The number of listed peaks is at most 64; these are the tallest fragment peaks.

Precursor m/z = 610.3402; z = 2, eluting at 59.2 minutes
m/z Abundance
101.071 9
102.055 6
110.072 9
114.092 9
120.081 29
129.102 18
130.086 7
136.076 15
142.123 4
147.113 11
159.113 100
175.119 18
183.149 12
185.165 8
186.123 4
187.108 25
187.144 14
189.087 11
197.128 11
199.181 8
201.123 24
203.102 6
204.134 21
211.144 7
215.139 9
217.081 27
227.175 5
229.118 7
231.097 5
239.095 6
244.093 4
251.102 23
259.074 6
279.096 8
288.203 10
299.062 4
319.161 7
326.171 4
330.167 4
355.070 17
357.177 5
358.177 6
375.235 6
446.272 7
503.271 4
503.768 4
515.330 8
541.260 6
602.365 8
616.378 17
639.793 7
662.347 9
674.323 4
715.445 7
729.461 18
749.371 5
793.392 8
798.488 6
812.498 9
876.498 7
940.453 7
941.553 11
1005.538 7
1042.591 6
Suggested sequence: ITEM(ox)LTNLLR
Match probability: 99%
Formula: C52H94N14O17S
Explained intensity: 21%
From protein: Kinesin heavy chain (Khc, P17210)
Residues the ladder does not order: I1-T2, N7-L8
Fragment annotation: {"y1 +R": 175.119, "y2 +L": 288.203, "y4 +NL": 515.330, "y5 +T": 616.378, "y6 +L": 729.461, "y7 +M(ox)": 876.498, "y8 +E": 1005.538, "y8^2+": 503.271, "b2 +IT": 215.139, "y7-64": 812.498, "y9-64": 1042.591, "b2-18": 197.128, "b3-18": 326.171, "a2": 187.144, "imm E": 102.055, "y8^2+ isotope": 503.768}

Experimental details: Sample: Drosophila melanogaster. The digesting enzyme was trypsin. Instrument and fragmentation method: Q Exactive, HCD.